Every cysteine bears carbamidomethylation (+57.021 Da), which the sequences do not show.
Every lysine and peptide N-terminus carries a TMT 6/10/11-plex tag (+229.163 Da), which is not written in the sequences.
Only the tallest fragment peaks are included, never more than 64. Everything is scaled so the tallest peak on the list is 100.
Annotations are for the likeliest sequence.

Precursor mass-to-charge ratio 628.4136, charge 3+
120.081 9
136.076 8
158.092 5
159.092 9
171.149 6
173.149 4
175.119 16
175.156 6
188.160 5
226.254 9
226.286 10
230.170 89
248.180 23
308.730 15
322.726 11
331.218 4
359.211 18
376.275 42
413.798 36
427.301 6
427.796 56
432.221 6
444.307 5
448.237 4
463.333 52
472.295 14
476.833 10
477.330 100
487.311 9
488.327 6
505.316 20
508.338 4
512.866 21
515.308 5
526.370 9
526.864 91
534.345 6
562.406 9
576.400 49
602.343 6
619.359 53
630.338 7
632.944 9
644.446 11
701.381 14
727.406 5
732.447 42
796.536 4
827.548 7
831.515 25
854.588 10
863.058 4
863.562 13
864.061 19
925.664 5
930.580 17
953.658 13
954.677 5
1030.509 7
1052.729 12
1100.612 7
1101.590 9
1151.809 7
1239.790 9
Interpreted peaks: 376.275 y1 +K, 505.316 y2 +E, 619.359 y3 +N, 732.447 y4 +I, 831.515 y5 +V, 930.580 y6 +V, 1239.790 y9 +PLV, 644.446 b2 +GK, 322.726 b2^2+, 854.588 b4 +PL, 427.796 b4^2+, 953.658 b5 +V, 477.330 b5^2+, 1052.729 b6 +V, 526.864 b6^2+, 1151.809 b7 +V, 576.400 b7^2+, 632.944 b8^2+ +I, 487.311 y2-H2O, 602.343 y3-NH3, 925.664 a5, 230.170 tag ion
Rank 1: GKPLVVVINEK [secure, 99%]
Mods: only the fixed ones
Bond coverage: 8 of 10
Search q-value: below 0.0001
Protein match: UDP-N-acetylglucosamine transferase subunit ALG13 (ALG13, Q9NP73)
Protein positions: 93-103
Observed mass: 1882.219 Da
Residues whose order the peaks leave open: G1-K2, P3-L4

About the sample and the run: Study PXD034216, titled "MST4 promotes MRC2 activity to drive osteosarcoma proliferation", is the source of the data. Organism of origin: Homo sapiens. Experimental condition: strain: SaOS-2; material: osteosarcoma cells; tmt mix: MST4 overexpression and empty vector control, three replicates each. Digest: trypsin. Acquired on Orbitrap Fusion with HCD.